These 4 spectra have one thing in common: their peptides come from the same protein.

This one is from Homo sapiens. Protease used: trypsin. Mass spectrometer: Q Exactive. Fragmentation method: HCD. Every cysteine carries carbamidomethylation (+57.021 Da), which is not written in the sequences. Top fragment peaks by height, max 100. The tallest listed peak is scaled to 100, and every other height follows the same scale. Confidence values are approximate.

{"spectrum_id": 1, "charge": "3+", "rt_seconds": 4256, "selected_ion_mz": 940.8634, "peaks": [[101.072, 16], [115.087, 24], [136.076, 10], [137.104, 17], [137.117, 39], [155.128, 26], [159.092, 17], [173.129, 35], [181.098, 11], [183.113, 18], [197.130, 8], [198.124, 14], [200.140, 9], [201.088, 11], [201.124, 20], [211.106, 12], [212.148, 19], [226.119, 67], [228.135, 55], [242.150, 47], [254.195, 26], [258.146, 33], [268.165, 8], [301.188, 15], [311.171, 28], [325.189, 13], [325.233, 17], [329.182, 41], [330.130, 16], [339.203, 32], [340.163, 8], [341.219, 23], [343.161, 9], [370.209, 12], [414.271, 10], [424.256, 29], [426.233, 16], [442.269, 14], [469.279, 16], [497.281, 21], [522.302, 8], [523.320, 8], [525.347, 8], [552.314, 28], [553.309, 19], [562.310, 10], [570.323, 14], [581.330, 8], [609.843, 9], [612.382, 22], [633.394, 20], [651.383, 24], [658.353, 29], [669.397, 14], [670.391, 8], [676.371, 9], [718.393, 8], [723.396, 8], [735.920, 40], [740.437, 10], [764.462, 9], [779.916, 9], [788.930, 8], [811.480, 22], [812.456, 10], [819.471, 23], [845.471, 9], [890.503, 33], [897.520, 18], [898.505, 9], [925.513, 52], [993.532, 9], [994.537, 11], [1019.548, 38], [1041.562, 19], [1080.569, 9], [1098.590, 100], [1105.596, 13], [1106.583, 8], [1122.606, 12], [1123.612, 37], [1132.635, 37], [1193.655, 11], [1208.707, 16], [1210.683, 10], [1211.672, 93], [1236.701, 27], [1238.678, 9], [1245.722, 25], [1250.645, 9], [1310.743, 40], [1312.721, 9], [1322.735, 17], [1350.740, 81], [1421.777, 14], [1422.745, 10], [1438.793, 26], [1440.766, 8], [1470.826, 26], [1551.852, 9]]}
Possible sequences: {"LNYTR[+10.0083]PGLPTLNPQLLEAWK[+8.0142]NEVK[+8.0142]": 0.99}
Identified fragments: 101.072 -> immonium Q; 136.076 -> immonium Y; 137.117 -> y(1)-H2O; 155.128 -> y(1); 159.092 -> immonium W; 200.140 -> a(2); 211.106 -> b(2)-NH3; 228.135 -> b(2); 254.195 -> y(2); 268.165 -> internal PGL; 311.171 -> internal TLN-H2O; 325.189 -> internal LNP; 329.182 -> internal TLN; 339.203 -> internal PQL; 340.163 -> internal NPQ; 343.161 -> internal NEV; 426.233 -> internal PTLN; 497.281 -> y(4); 553.309 -> b(10)-H2O²⁺; 562.310 -> b(10)²⁺; 581.330 -> internal PQLLE; 609.843 -> b(11)-H2O²⁺; 633.394 -> y(5); 658.353 -> b(5); 735.920 -> y(12)²⁺; 779.916 -> b(14)-NH3²⁺; 819.471 -> y(6); 890.503 -> y(7); 897.520 -> a(8); 925.513 -> b(8); 1019.548 -> y(8); 1105.596 -> b(10)-H2O; 1106.583 -> b(10)-NH3; 1123.612 -> b(10); 1132.635 -> y(9); 1208.707 -> a(11); 1236.701 -> b(11); 1245.722 -> y(10); 1350.740 -> b(12); 1470.826 -> y(12)

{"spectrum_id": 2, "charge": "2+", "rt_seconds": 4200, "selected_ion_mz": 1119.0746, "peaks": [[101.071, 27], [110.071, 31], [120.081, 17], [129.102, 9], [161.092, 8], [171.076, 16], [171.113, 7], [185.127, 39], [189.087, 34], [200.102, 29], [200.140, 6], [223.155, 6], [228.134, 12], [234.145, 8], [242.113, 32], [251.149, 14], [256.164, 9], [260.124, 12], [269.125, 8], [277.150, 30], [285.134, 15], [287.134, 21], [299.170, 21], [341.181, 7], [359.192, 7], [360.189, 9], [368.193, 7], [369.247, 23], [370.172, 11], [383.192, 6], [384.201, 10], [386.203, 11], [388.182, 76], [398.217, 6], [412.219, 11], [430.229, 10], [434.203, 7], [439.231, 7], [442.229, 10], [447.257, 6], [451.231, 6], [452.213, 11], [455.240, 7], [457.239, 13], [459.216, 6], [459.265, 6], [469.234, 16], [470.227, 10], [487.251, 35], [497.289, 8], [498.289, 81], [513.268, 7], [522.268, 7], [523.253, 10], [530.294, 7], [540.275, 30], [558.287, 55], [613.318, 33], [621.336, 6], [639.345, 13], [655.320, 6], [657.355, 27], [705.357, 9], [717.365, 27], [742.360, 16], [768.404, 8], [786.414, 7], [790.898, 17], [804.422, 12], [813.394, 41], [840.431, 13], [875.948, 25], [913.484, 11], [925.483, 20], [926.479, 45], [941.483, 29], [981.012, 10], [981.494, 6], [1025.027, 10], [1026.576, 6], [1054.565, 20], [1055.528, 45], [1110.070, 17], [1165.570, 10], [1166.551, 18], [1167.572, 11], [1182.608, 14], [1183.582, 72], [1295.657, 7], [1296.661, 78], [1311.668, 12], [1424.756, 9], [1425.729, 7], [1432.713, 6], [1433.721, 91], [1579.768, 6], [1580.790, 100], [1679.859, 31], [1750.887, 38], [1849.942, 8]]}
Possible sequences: {"TSAQVAVFHLQEIAEDELAR[+10.0083]": 0.99}
Identified fragments: 101.071 -> immonium Q; 110.071 -> immonium H; 120.081 -> immonium F; 161.092 -> a(2); 171.076 -> b(2)-H2O; 171.113 -> internal VA; 185.127 -> y(1); 189.087 -> b(2); 200.102 -> internal AQ; 200.140 -> internal QV-CO; 223.155 -> internal HL-CO; 228.134 -> internal QV; 242.113 -> b(3)-H2O; 251.149 -> internal HL; 256.164 -> y(2); 260.124 -> b(3); 269.125 -> internal SAQ-H2O; 285.134 -> internal FH; 287.134 -> internal SAQ; 299.170 -> internal AQV; 360.189 -> a(4); 369.247 -> y(3); 370.172 -> b(4)-H2O; 384.201 -> internal VFH; 386.203 -> internal SAQV; 388.182 -> b(4); 398.217 -> internal FHL; 442.229 -> internal QEIA; 455.240 -> internal AVFH; 469.234 -> b(5)-H2O; 470.227 -> b(5)-NH3; 487.251 -> b(5); 497.289 -> internal VFHL; 498.289 -> y(4); 530.294 -> a(6); 540.275 -> b(6)-H2O; 558.287 -> b(6); 613.318 -> y(5); 639.345 -> b(7)-H2O; 657.355 -> b(7); 717.365 -> y(12)²⁺; 742.360 -> y(6); 786.414 -> b(8)-H2O; 790.898 -> y(13)²⁺; 804.422 -> b(8); 813.394 -> y(7); 840.431 -> y(14)²⁺; 875.948 -> y(15)²⁺; 913.484 -> a(9); 925.483 -> y(16)²⁺; 926.479 -> y(8); 941.483 -> b(9); 981.012 -> y(17)-NH3²⁺; 1025.027 -> y(18)²⁺; 1026.576 -> a(10); 1054.565 -> b(10); 1055.528 -> y(9); 1110.070 -> p-H2O²⁺; 1165.570 -> y(10)-H2O; 1166.551 -> y(10)-NH3; 1183.582 -> y(10); 1296.661 -> y(11); 1311.668 -> b(12); 1424.756 -> b(13); 1433.721 -> y(12); 1580.790 -> y(13); 1679.859 -> y(14); 1750.887 -> y(15)

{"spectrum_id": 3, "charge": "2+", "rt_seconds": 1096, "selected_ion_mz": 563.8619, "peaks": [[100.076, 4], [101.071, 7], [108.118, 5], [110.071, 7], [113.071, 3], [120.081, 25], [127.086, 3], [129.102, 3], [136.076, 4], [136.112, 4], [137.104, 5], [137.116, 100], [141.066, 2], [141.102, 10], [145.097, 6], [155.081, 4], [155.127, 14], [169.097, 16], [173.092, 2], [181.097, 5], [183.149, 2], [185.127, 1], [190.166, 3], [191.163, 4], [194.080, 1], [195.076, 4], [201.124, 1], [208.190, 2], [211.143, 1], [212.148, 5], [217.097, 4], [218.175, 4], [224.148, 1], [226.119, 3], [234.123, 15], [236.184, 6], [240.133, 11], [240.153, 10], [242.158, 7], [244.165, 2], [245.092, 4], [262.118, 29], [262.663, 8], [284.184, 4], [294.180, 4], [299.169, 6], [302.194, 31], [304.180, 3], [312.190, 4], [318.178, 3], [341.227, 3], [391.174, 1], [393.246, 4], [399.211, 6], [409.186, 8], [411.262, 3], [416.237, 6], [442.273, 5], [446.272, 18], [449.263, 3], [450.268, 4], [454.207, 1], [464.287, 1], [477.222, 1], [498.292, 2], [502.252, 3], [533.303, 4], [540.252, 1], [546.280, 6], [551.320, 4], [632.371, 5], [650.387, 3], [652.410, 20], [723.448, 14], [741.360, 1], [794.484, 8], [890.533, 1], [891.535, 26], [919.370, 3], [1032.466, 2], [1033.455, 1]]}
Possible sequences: {"K[+8.0142]VPAAPITVSK[+8.0142]": 0.99}
Identified fragments: 137.116 -> y(1)-H2O; 155.127 -> y(1); 208.190 -> a(2); 218.175 -> b(2)-H2O; 224.148 -> y(2)-H2O; 236.184 -> b(2); 240.133 -> internal PAA; 242.158 -> y(2); 294.180 -> internal PIT-H2O; 312.190 -> internal PIT; 341.227 -> y(3); 411.262 -> internal PITV; 442.273 -> y(4); 446.272 -> y(9)²⁺; 450.268 -> internal PAAPI; 498.292 -> internal PITVS; 551.320 -> internal PAAPIT; 652.410 -> y(6); 723.448 -> y(7); 794.484 -> y(8); 891.535 -> y(9)

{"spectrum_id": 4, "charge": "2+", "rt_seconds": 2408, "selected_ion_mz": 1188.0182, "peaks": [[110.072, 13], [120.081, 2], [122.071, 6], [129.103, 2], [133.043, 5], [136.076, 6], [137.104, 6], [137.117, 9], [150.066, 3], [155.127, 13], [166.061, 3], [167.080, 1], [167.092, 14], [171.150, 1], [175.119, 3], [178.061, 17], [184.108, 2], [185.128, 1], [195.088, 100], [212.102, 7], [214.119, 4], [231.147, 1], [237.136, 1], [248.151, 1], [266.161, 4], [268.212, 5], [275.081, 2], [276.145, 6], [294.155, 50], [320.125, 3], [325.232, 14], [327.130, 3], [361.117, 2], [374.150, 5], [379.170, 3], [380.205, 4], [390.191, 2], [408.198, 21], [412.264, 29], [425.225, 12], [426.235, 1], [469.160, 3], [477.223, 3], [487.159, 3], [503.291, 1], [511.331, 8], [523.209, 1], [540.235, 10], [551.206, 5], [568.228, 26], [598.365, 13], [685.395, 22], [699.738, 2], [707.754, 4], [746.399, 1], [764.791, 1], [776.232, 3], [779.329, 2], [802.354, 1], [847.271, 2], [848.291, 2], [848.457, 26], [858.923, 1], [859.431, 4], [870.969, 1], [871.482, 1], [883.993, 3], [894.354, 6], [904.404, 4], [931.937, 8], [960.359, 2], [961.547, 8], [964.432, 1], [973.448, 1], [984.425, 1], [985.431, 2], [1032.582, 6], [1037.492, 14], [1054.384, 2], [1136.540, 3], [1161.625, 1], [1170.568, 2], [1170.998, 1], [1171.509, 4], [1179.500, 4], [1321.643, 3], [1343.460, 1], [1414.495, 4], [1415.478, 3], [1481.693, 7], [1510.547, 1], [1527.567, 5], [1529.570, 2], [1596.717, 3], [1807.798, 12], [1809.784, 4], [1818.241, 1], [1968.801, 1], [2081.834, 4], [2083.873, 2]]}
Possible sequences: {"GHVNCPNDCCEAIYSSVSGLK[+8.0142]": 0.99}
Identified fragments: 110.072 -> immonium H; 133.043 -> immonium C(cam); 136.076 -> immonium Y; 137.117 -> y(1)-H2O; 155.127 -> y(1); 167.092 -> a(2); 184.108 -> internal PN-CO; 185.128 -> internal AI; 195.088 -> b(2); 212.102 -> internal PN; 214.119 -> internal VN; 237.136 -> internal HV; 266.161 -> a(3); 268.212 -> y(2); 275.081 -> internal NC; 276.145 -> b(3)-H2O; 294.155 -> b(3); 325.232 -> y(3); 327.130 -> internal PND; 361.117 -> internal CEA; 374.150 -> internal VNC; 380.205 -> a(4); 390.191 -> b(4)-H2O; 408.198 -> b(4); 412.264 -> y(4); 487.159 -> internal CPND; 511.331 -> y(5); 540.235 -> a(5); 551.206 -> b(5)-NH3; 568.228 -> b(5); 598.365 -> y(6); 685.395 -> y(7); 707.754 -> b(12)²⁺; 776.232 -> internal PNDCCE; 779.329 -> b(7); 848.457 -> y(8); 894.354 -> b(8); 904.404 -> y(16)²⁺; 961.547 -> y(9); 984.425 -> y(17)²⁺; 1032.582 -> y(10); 1054.384 -> b(9); 1161.625 -> y(11); 1179.500 -> p-NH3²⁺; 1321.643 -> y(12); 1343.460 -> b(11); 1414.495 -> b(12); 1481.693 -> y(13); 1510.547 -> b(13)-NH3; 1527.567 -> b(13); 1596.717 -> y(14); 1807.798 -> y(16)

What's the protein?
Zinc finger protein 512B (ZNF512B, Q96KM6).

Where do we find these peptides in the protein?
KVPAAPITVSK (472-482), TSAQVAVFHLQEIAEDELAR (685-704), LNYTRPGLPTLNPQLLEAWKNEVK (722-745), GHVNCPNDCCEAIYSSVSGLK (748-768).

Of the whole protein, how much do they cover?
76 of 892 residues; coverage 9%.